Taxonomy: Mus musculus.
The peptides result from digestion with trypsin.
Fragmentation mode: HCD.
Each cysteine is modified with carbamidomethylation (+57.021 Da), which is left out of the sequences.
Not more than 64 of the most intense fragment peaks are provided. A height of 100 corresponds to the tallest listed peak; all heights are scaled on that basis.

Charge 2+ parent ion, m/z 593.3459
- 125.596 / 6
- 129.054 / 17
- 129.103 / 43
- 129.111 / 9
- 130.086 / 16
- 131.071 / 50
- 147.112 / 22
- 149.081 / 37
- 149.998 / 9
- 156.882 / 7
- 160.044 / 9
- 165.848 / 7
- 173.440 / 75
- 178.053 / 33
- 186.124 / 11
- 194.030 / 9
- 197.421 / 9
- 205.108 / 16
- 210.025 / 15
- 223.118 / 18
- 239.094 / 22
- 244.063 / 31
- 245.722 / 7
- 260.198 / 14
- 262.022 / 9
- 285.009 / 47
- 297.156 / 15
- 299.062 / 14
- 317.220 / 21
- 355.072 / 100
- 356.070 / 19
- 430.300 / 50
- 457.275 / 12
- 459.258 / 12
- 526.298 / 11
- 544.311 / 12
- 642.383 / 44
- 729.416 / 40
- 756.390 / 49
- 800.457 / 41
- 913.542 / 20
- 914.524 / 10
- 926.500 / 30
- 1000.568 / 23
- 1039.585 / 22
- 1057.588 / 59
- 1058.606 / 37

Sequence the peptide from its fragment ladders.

Given a precursor m/z of 593.3459 and a charge of 2+, the neutral mass equals 1184.677 Da.

y series, C-terminal residue first, counted from water plus a proton (19.018):
y1 147.112: +128.094 = K
y2 260.198: +113.086 = L/I
y3 317.220: +57.022 = G
y4 430.300: +113.080 = L/I
y6 642.383: +212.083 = a gap that may be D + P (this step gives no order)
y7 729.416: +87.033 = S
y8 800.457: +71.041 = A
y9 913.542: +113.085 = L/I
y10 1000.568: +87.026 = S
y11 1057.588: +57.020 = G
Difference between MH+ and the last y ion: 128.10 = K

From the N-terminus, the b series, with one proton (1.007) as its origin:
b2 186.124: +185.117 = a gap that may be G + K (this step gives no order)
b 457.275: +271.151 = a gap that this step does not resolve
b 544.311: +87.036 = S
b 756.390: +212.079 = a gap that may be D + P (this step gives no order)
b 926.500: +170.110 = a gap that may be A + V, or G + L/I (this step gives no order)
b 1039.585: +113.085 = L/I
Spacing between the final b ion and MH+ minus water: 128.09 = K

Result: KGSLAS[212.079 Da]LGLK, incomplete where a mass is shown. Leu and Ile weigh the same, so both are written L.

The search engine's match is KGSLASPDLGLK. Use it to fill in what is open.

212.079 = PD (calculated 212.080)
Calculated mass 1184.676 Da; observed 1184.677 Da.

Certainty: near certain
Assigned peaks: 147.112 is y1 | 260.198 is y2 | 317.220 is y3 | 430.300 is y4 | 642.383 is y6 | 729.416 is y7 | 800.457 is y8 | 913.542 is y9 | 1000.568 is y10 | 1057.588 is y11 | 186.124 is b2 | 457.275 is b5 | 544.311 is b6 | 756.390 is b8 | 926.500 is b10 | 1039.585 is b11 | 129.103 is y1-H2O | 130.086 is y1-NH3 | 526.298 is b6-H2O